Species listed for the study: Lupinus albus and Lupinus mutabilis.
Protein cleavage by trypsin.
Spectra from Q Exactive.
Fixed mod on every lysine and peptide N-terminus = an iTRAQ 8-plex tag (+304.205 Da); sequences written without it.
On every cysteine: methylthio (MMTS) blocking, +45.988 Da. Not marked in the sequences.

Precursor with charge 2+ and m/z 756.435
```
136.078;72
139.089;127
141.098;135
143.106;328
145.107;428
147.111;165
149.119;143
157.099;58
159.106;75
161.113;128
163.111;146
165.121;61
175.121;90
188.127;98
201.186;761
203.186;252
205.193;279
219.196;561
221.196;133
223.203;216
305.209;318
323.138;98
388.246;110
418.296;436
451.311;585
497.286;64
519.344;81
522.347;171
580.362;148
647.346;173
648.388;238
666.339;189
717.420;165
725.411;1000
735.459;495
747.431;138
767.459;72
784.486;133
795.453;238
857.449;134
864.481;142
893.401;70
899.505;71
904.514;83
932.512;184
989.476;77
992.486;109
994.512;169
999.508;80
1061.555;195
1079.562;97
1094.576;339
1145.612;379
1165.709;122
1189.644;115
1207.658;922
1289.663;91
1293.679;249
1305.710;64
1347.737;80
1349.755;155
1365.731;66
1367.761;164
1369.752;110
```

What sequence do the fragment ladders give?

The neutral mass of the precursor (m/z 756.435, 2+) is 1510.855 Da.

Starting from water plus a proton (19.018), the y series reads from the C-terminus:
y1 451.311: +432.293 = K(+304.21)
y2 580.362: +129.051 = E
y3 717.420: +137.058 = H
y4 864.481: +147.061 = F
y6 1094.576: +230.095 = maybe E + T, or M + V; order not shown
Intact peptide (MH+) less the final y ion: 417.29 = L/I with the terminal +304.21

b ladder, starting at 1.007 for a proton, read from the N-terminus:
b1 418.296: +417.289 = L/I with the terminal +304.21
b2 519.344: +101.048 = T
b3 648.388: +129.044 = E
b4 795.453: +147.065 = F
b5 932.512: +137.059 = H
b6 1061.555: +129.043 = E
(MH+ - H2O) less the final b ion: 432.30 = K(+304.21)

The peptide comes out as LTEFHEK, calculated mass 1510.861 Da. Telling L from I takes more than these masses.

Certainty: 99%
Peaks accounted for: 451.311 -> y1 +K; 580.362 -> y2 +E; 717.420 -> y3 +H; 864.481 -> y4 +F; 1094.576 -> y6 +TE; 418.296 -> b1 +L; 519.344 -> b2 +T; 648.388 -> b3 +E; 795.453 -> b4 +F; 932.512 -> b5 +H; 1061.555 -> b6 +E; 767.459 -> a4; 904.514 -> a5; 747.431 -> parent-H2O++